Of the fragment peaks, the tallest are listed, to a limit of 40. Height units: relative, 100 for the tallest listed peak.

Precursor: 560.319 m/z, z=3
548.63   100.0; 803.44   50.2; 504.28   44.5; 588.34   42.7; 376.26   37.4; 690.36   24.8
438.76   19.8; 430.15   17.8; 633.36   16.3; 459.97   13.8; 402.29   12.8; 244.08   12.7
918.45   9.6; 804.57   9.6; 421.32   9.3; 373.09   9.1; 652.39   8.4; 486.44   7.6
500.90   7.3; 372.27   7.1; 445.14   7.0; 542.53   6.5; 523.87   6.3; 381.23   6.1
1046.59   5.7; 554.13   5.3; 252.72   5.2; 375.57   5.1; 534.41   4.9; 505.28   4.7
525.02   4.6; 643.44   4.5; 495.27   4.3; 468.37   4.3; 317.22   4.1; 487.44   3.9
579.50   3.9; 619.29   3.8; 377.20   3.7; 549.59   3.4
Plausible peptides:
- (tmt)-IEFAIDQEQK(tmt) | firm
Modified residues: a TMT 6/10/11-plex tag on the N-terminus and a TMT 6/10/11-plex tag on K10; Chemical formula: C70[13C]8H125N15[15N]2O23; Calculated monoisotopic mass: 1677.9343 Da; Intensity explained: 64%; Bond coverage: 7 of 9; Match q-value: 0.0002; Precursor neutral mass: 1677.935 Da
Peak labels:
548.63   100.0 unknown; 803.44   50.2 b5+; 504.28   44.5 y2+; 588.34   42.7 b8++; 376.26   37.4 y1+; 690.36   24.8 b4+
438.76   19.8 y5++; 430.15   17.8 y5-NH3++ or y5-H2O++; 633.36   16.3 y3+; 459.97   13.8 b6++; 402.29   12.8 b5++; 244.08   12.7 unknown
918.45   9.6 b6+; 804.57   9.6 b5+ M+1; 421.32   9.3 unknown; 373.09   9.1 unknown; 652.39   8.4 b9++; 486.44   7.6 unknown
500.90   7.3 unknown; 372.27   7.1 unknown; 445.14   7.0 unknown; 542.53   6.5 unknown; 523.87   6.3 b7++; 381.23   6.1 y4++
1046.59   5.7 b7+; 554.13   5.3 unknown; 252.72   5.2 y2++; 375.57   5.1 unknown; 534.41   4.9 unknown; 505.28   4.7 y2+ M+1
525.02   4.6 unknown; 643.44   4.5 b9-H2O++; 495.27   4.3 y6++; 468.37   4.3 unknown; 317.22   4.1 y3++; 487.44   3.9 unknown
579.50   3.9 unknown; 619.29   3.8 b3+; 377.20   3.7 y1+ M+1; 549.59   3.4 unknown

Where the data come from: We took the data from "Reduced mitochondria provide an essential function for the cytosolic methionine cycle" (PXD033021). In terms of species, the sample is from Paratrimastix pyriformis. Recorded for this sample: material: cells; tmt channels: differential centrifugation subcellular fractions (LOPIT). Cleaved with trypsin. Fragmentation was carried out by CID, with Orbitrap Fusion as the instrument. Expect fragment mass errors of up to 0.5 m/z.